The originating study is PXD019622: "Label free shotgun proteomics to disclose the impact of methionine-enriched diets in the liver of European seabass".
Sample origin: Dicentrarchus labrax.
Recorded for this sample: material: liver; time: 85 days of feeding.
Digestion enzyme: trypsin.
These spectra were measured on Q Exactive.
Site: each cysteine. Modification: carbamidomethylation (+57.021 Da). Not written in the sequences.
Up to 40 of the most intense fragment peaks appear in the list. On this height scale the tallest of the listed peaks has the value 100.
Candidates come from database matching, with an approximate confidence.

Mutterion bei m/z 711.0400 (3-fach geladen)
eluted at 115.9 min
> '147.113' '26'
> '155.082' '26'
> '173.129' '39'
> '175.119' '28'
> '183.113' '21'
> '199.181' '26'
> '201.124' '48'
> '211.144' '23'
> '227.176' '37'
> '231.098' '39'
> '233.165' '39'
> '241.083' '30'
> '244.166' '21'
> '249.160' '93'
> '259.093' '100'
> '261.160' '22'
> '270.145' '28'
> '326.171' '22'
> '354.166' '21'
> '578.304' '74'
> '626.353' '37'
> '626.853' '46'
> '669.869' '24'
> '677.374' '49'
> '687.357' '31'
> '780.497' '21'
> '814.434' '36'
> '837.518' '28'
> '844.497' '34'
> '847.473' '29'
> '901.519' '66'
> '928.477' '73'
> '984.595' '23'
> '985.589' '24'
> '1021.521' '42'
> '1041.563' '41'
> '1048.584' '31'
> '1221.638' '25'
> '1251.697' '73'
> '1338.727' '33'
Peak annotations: 249.160 [a2]; 578.304 [y5]; 928.477 [y8]; 1251.697 [y11]; 677.374 [y6]; 626.853 [y11^2+ M+1]; 1041.563 [y9]; 626.353 [y11^2+]; 814.434 [y7]; 1338.727 [y12]; 175.119 [y1]; 669.869 [y12^2+]
Rank 1: LYGPTNFSPIINHVAQFGR
Match probability: 0.90
Calculated mass: 2130.1011 Da
Mass error: -1.4 ppm
Backbone bonds with an ion: 8 of 18
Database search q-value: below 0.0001
Precursor neutral mass: 2130.098 Da
Order not shown by the fragments: L1-F7, P9-I10, A15-G18